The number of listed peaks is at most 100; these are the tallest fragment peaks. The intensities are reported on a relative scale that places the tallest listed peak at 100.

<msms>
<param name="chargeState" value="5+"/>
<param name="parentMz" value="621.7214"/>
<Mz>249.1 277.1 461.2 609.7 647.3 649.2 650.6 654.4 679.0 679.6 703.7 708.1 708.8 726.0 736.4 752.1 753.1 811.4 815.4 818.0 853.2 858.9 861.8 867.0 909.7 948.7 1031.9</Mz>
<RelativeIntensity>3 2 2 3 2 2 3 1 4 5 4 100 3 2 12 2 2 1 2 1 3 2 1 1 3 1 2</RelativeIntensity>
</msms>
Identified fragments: {"a_2": 249.1}
Proposed sequence: YIDDR(+10.01)PYNITQHQLQLAEEIAFDR(+10.01)K(+8.01) (confidence 75%); or another sequence or form (confidence 25%)

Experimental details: The material is from Staphylococcus aureus subsp. aureus str. Newman. Peptides were generated by digestion with trypsin. Fragment masses are of low resolution, good to about 0.5 m/z.